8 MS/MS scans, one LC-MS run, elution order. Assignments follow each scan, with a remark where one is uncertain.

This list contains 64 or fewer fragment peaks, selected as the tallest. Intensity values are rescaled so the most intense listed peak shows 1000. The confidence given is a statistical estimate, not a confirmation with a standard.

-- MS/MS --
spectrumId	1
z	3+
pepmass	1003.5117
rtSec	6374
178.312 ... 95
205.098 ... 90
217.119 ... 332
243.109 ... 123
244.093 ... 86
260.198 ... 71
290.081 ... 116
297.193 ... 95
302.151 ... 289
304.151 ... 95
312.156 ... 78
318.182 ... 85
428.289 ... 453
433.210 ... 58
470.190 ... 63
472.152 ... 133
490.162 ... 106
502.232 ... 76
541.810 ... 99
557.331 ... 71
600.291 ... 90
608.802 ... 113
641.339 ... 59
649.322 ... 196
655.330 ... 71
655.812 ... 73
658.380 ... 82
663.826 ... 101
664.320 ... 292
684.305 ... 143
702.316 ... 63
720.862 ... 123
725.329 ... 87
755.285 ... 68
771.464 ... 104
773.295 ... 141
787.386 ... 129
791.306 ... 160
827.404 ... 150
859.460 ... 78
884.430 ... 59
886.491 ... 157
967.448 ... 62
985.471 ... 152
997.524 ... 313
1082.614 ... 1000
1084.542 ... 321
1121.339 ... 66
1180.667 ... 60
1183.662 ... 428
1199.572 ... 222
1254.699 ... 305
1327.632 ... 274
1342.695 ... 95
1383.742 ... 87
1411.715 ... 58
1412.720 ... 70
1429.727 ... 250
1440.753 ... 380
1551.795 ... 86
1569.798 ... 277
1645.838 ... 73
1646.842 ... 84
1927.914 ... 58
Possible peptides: {"NQELRADGTVNQIEGEATPVN[Deamidated]LTEPAKL": "near certain"}
Backbone bonds with an ion: 19 of 27 | From protein: Apolipoprotein D (APOD, P05090) | Order not shown by the fragments: N1-Q2, E3-R5, A6-D7, N11-Q12, P19-V20, P25-A26, K27-L28
Explained peaks: 260.20 (y2), 428.29 (y4), 557.33 (y5), 658.38 (y6), 771.46 (y7), 886.49 (y8), 1082.61 (y10), 541.81 (y10++), 1183.66 (y11), 1254.70 (y12), 1383.74 (y13), 1440.75 (y14), 1569.80 (y15), 243.11 (b2), 641.34 (b5), 827.40 (b7), 884.43 (b8), 985.47 (b9), 1084.54 (b10), 663.83 (b12++), 1551.80 (y15-H2O), 244.09 (internal ADG), 297.19 (internal PAK), 312.16 (internal PVN[Deamidated]), 655.33 (internal PVN[Deamidated]LTE)

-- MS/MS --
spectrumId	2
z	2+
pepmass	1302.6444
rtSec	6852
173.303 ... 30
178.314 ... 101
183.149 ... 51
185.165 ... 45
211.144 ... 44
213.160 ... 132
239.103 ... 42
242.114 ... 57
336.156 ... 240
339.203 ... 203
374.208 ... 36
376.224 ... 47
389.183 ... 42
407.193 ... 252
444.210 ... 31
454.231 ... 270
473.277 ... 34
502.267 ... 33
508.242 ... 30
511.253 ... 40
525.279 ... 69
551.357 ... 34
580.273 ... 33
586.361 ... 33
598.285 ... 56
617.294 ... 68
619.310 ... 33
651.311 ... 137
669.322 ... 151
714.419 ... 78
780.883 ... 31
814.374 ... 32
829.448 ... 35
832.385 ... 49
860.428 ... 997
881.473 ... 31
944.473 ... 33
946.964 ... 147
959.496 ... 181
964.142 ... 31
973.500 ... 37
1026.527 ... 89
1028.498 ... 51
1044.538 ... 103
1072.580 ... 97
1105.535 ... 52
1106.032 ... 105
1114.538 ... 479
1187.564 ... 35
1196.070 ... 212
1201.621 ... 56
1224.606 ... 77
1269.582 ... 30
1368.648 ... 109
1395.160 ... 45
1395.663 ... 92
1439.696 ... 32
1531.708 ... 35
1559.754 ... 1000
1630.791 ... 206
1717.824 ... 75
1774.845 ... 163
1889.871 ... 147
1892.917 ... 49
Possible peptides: {"VLYPLQN[Deamidated]GSAPC[Carbamidomethyl]TELVPRAAEPGY via the M+1 peak": "very likely"}
Backbone bonds with an ion: 15 of 23 | Order not shown by the fragments: V1-L2, P11-T13, P17-E21, G23-Y24
Explained peaks: 239.10 (y2), 336.16 (y3), 860.43 (y8), 959.50 (y9), 1072.58 (y10), 1201.62 (y11), 1559.75 (y14), 1630.79 (y15), 1717.82 (y16), 1774.85 (y17), 1889.87 (y18), 1114.54 (y21++), 1196.07 (y22++), 213.16 (b2), 376.22 (b3), 473.28 (b4), 586.36 (b5), 714.42 (b6), 829.45 (b7), 973.50 (b9), 1044.54 (b10), 1531.71 (b14), 1105.54 (y21-H2O++), 1106.03 (y21-NH3++), 1187.56 (y22-NH3++), 1026.53 (b10-H2O), 185.17 (a2), 183.15 (internal PL-CO), 211.14 (internal PL), 339.20 (internal PLQ), 374.21 (internal LYP), 454.23 (internal PLQN[Deamidated]), 502.27 (internal YPLQ), 511.25 (internal PLQN[Deamidated]G), 525.28 (internal PRAAE), 598.29 (internal PLQN[Deamidated]GS)

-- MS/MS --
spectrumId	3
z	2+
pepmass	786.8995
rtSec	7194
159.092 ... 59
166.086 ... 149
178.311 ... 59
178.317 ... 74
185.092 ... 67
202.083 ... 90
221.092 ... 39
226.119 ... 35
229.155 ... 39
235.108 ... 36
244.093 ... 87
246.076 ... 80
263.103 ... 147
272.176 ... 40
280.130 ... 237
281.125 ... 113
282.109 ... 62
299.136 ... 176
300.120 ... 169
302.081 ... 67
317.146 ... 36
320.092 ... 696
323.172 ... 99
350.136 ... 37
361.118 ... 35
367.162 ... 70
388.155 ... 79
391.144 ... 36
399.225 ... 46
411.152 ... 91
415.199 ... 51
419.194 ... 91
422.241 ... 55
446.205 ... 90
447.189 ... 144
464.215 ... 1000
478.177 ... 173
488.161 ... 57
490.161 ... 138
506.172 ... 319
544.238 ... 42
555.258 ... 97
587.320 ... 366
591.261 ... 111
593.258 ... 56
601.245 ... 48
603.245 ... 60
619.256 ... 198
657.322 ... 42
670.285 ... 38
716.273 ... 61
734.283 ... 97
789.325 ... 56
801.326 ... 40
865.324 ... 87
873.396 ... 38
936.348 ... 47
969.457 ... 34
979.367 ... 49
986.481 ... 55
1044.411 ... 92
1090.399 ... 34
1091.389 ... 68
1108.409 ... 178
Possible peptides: {"LDSNNISELPPQVF": "very likely"}
Backbone bonds with an ion: 5 of 13 | From protein: Carboxypeptidase N subunit 2 (CPN2, P22792) | Order not shown by the fragments: L1-N5, S7-E8, P10-V13
Explained peaks: 166.09 (y1), 587.32 (y5), 544.24 (b5), 657.32 (b6), 873.40 (b8), 986.48 (b9), 969.46 (b9-NH3)

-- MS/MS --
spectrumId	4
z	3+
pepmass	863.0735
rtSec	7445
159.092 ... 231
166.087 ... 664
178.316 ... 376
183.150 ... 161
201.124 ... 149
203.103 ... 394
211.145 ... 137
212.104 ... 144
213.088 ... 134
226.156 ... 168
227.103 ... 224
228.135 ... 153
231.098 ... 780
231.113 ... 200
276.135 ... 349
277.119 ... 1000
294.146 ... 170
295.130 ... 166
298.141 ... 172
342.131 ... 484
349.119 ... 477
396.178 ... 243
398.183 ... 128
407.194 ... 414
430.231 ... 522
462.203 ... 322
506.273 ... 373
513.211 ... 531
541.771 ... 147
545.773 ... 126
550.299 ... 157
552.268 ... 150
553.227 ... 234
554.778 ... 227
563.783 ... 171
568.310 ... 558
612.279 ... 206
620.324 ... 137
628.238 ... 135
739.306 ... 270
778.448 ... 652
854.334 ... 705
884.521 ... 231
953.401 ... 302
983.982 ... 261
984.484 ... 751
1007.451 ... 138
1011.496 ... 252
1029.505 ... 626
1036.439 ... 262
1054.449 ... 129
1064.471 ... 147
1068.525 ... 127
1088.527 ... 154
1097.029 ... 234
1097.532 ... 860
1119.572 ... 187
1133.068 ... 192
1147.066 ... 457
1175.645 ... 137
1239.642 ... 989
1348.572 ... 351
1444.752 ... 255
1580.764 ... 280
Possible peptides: {"SNM[Oxidation]LPKGPSTPLPEDPN[Deamidated]WNVTEF": "toss-up", "SNM[Oxidation]LPKGPSTPLPEDPNWN[Deamidated]VTEF": "toss-up"}
Same sequence; the site is what is uncertain.
From protein: Aminopeptidase N (ANPEP, P15144)
Explained peaks, assuming the first: 166.09 (y1), 295.13 (y2), 396.18 (y3), 1007.45 (y8), 1348.57 (y11), 349.12 (b3), 462.20 (b4), 1029.51 (b10), 563.78 (b11++), 1239.64 (b12), 620.32 (b12++), 1580.76 (b15), 277.12 (y2-H2O), 1011.50 (b10-H2O), 554.78 (b11-H2O++), 1175.65 (b12-CH4SO), 342.13 (internal PED), 513.21 (internal PN[Deamidated]WN), 552.27 (internal PLPED), 568.31 (internal PKGPST), 612.28 (internal PN[Deamidated]WNV), 159.09 (imm W)

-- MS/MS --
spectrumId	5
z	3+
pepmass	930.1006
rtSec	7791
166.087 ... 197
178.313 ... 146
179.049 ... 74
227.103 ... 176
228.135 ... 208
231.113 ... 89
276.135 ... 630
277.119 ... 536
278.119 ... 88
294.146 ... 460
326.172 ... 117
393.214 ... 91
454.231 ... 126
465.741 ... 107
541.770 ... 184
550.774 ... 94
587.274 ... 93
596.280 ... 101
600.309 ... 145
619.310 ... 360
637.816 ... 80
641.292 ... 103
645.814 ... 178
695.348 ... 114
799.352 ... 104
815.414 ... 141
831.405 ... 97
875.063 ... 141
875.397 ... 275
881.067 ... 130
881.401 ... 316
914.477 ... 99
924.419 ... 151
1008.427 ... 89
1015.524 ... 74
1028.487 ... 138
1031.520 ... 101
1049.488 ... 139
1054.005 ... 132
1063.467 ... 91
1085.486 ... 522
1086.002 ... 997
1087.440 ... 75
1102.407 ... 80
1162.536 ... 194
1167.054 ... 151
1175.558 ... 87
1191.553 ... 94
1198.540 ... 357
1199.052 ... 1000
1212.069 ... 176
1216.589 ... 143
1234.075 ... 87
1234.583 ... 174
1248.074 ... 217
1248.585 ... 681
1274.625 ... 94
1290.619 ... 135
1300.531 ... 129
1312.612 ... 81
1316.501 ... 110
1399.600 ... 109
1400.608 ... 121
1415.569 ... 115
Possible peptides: {"M[Oxidation]ISRTPEVTC[Carbamidomethyl]VVVDVSQDDPEVQF with a sodium ion in place of a proton (+21.982 Da); the site is not settled": "toss-up"}
Explained peaks: 166.09 (y1), 294.15 (y2), 393.21 (y3), 619.31 (y5), 1300.53 (y11), 1399.60 (y12), 831.41 (b7), 465.74 (b8++), 1031.52 (b9), 1191.55 (b10), 596.28 (b10++), 1290.62 (b11), 645.81 (b11++), 695.35 (b12++), 1085.49 (b19++), 1198.54 (b21++), 1248.07 (b22++), 276.14 (y2-H2O), 277.12 (y2-NH3), 1212.07 (y21-H2O++), 1312.61 (y23-NH3++), 587.27 (b10-H2O++), 924.42 (prec-NH3+++), 326.17 (internal PEV), 454.23 (internal PEVQ), 1199.05 (b21++ 13C), 1400.61 (y12 13C)

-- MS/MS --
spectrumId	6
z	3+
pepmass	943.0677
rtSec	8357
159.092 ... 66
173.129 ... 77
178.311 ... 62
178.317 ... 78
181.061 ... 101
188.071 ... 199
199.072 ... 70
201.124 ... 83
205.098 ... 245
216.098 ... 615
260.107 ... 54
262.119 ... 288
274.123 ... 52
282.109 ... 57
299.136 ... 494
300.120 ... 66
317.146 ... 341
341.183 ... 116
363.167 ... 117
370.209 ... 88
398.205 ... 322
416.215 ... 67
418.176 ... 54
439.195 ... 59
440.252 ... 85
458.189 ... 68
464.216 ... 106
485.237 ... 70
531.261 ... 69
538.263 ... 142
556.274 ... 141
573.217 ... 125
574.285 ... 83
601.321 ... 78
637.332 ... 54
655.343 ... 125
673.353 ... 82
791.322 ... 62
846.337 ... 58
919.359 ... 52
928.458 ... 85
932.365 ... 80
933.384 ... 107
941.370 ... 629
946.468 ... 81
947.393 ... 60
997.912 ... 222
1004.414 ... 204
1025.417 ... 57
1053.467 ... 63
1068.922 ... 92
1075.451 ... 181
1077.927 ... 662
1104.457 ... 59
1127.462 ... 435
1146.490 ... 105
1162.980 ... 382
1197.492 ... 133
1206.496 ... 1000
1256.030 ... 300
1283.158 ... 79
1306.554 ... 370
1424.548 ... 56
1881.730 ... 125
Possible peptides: {"SQTVSAVC[Carbamidomethyl]LPSASDDFAAGTTC[Carbamidomethyl]VTTGW, carrying a calcium ion in place of two protons (+37.947 Da) at an undetermined site": "toss-up"}
Explained peaks: 205.10 (y1), 262.12 (y2), 363.17 (y3), 464.22 (y4), 1053.47 (y10), 1424.55 (y13), 1881.73 (y18), 216.10 (b2), 317.15 (b3), 416.22 (b4), 574.29 (b6), 673.35 (b7), 946.47 (b9), 199.07 (b2-NH3), 299.14 (b3-H2O), 300.12 (b3-NH3), 398.21 (b4-H2O), 485.24 (b5-H2O), 556.27 (b6-H2O), 655.34 (b7-H2O), 928.46 (b9-H2O), 418.18 (internal SAVC[Carbamidomethyl]), 458.19 (internal PSASD), 159.09 (imm W)

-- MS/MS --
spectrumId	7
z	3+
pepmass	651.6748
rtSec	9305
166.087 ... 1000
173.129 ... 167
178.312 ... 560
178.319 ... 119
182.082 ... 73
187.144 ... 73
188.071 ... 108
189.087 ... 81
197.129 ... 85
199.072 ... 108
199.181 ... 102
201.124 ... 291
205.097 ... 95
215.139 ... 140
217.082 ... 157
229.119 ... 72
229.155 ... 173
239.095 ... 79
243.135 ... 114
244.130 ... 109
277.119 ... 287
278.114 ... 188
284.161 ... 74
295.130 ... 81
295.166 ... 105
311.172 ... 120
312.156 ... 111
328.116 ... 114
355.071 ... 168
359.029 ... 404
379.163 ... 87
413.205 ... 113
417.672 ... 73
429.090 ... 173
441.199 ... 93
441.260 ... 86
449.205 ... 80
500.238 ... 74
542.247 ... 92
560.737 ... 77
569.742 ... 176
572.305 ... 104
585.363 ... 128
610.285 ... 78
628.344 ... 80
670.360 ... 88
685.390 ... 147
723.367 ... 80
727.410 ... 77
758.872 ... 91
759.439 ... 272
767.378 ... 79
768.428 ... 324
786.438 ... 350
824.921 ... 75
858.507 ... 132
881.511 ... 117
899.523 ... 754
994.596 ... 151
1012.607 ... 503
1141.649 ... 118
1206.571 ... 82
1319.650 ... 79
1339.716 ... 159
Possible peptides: {"KVTQN[Deamidated]LTLIEESLTSEF": "very likely", "KVTQ[Deamidated]NLTLIEESLTSEF": "long shot"}
Same sequence; the site is what is uncertain.
Backbone bonds with an ion: 8 of 16 | Order not shown by the fragments: K1-N5, E11-S15
Explained peaks, assuming the first: 166.09 (y1), 295.13 (y2), 572.31 (b5), 685.39 (b6), 786.44 (b7), 899.52 (b8), 1012.61 (b9), 1141.65 (b10), 277.12 (y2-H2O), 768.43 (b7-H2O), 881.51 (b8-H2O), 441.26 (b8-H2O++), 994.60 (b9-H2O), 1339.72 (b12-H2O), 670.36 (b12-H2O++), 173.13 (internal VT-CO), 187.14 (internal LT-CO), 189.09 (internal TS), 197.13 (internal LT-H2O), 199.07 (internal ES-H2O), 201.12 (internal VT), 215.14 (internal LT), 217.08 (internal ES), 229.12 (internal N[Deamidated]L), 243.14 (internal IE)

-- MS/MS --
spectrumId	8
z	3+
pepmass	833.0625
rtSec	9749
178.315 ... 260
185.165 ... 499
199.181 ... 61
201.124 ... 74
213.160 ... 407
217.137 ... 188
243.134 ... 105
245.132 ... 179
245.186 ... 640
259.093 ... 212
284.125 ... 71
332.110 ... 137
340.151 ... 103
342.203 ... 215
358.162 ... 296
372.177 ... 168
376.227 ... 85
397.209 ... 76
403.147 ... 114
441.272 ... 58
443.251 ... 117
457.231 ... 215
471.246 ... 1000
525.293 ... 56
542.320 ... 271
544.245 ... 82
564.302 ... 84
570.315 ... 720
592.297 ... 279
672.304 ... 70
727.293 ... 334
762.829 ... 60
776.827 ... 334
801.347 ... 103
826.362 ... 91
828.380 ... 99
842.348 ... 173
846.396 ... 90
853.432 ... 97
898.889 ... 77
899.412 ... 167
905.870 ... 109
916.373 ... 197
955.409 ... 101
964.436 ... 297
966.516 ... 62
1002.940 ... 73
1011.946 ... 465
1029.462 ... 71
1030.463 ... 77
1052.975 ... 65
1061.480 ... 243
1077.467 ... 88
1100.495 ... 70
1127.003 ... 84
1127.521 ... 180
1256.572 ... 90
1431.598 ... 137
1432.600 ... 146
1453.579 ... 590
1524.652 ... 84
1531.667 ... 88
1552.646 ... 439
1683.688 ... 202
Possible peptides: none found

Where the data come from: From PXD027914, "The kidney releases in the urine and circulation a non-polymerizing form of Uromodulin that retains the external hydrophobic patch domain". Source species: Homo sapiens. Recorded for this sample: method: Orbitrap Fusion Lumos, chymotrypsin digest, EThcD. Peptides were produced with chymotrypsin as the protease. These are HCD spectra.